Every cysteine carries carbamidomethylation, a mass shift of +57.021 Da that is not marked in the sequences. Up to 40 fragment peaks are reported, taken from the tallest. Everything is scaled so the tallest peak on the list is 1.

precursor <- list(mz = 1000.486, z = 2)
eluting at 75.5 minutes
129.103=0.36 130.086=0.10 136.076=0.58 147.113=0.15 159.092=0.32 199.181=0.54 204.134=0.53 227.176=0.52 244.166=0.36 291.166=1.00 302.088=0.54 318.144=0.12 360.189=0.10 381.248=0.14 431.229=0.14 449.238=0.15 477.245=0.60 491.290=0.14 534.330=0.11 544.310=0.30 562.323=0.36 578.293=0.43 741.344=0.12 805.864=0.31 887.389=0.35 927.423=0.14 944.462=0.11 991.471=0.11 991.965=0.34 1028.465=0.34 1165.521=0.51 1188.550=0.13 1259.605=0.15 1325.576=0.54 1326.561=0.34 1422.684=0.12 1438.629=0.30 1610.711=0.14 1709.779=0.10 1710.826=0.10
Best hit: ILYTALCHTDAYTWSGK
Estimated probability: 99%
Mods: only the fixed ones; Molecular formula: C91H134N22O27S; Monoisotopic mass: 1998.9509 Da; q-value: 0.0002; Neutral mass: 1998.957 Da
Fragment assignments: 147.113 -> y1, 204.134 -> y2, 291.166 -> y3, 477.245 -> y4, 578.293 -> y5, 741.344 -> y6, 927.423 -> y8, 1028.465 -> y9, 1165.521 -> y10, 1325.576 -> y11, 1438.629 -> y12, 1610.711 -> y14, 805.864 -> y14++, 887.389 -> y15++, 227.176 -> b2, 491.290 -> b4, 562.323 -> b5, 1188.550 -> b10, 1259.605 -> b11, 1422.684 -> b12, 1709.779 -> b14, 129.103 -> y1-H2O, 130.086 -> y1-NH3, 544.310 -> b5-H2O, 199.181 -> a2, 534.330 -> a5, 991.471 -> precursor-H2O++, 991.965 -> precursor-NH3++, 449.238 -> internal LYTA, 136.076 -> imm(Y), 159.092 -> imm(W)

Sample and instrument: Biological source: Arabidopsis thaliana. Sample conditions: strain: Columbia-0; genotype: wild type. The enzyme used for digestion was trypsin. Instrument: Q Exactive HF; fragmentation: HCD.